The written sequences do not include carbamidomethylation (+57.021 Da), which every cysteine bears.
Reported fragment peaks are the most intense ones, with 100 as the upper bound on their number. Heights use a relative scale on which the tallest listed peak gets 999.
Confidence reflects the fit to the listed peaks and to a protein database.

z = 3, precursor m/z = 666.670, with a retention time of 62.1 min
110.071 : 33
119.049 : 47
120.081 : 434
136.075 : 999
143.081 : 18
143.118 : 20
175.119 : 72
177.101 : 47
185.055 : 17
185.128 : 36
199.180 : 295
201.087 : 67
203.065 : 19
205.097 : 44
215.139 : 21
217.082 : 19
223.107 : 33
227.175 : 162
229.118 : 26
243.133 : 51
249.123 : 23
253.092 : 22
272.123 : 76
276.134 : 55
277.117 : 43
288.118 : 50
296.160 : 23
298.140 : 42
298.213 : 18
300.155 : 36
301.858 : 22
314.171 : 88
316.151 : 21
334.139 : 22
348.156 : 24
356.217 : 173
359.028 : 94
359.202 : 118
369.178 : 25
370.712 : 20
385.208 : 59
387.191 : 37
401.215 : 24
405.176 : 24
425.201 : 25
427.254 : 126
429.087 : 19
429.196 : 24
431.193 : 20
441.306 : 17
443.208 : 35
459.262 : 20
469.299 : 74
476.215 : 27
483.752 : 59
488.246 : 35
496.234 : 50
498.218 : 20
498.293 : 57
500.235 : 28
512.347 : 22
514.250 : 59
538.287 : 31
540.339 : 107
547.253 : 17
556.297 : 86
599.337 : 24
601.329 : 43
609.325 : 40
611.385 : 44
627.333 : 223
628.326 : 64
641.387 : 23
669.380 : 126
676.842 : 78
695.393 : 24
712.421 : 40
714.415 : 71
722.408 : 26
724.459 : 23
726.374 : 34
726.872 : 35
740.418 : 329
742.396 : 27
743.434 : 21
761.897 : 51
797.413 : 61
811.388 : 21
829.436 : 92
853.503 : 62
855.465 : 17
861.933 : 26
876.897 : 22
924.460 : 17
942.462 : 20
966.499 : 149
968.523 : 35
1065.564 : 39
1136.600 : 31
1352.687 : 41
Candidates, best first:
* AGFEAAVSEAVHDILEPSR (prob. 50%)
* AGFEAAVSEAVHDIIEPSR (prob. 50%)
The I/L forms fit the peaks equally well.
Annotated peaks for the leading candidate:
imm(H): 110.071
imm(F): 120.081
y1: 175.119
int. EAA: 272.123
b3: 276.134
int. SEA: 288.118
int. VSE-H2O: 298.140
int. EAV: 300.155
int. VSE: 316.151
int. GFE: 334.139
int. FEA: 348.156
int. ILE: 356.217
y3: 359.202
b4: 405.176
b5: 476.215
y8++: 483.752
y4: 488.246
b6: 547.253
y5: 601.329
y12++: 676.842
y6: 714.415
y13++: 726.374
y13++ iso1: 726.872
y14++: 761.897
y15++: 797.413
b16-H2O++: 811.388
y7: 829.436
y16++: 861.933
y8: 966.499
y9: 1065.564
y10: 1136.600
y12: 1352.687

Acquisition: The protein sample was treated with trypsin for digestion. The spectra come from Q Exactive, and fragmentation was by HCD.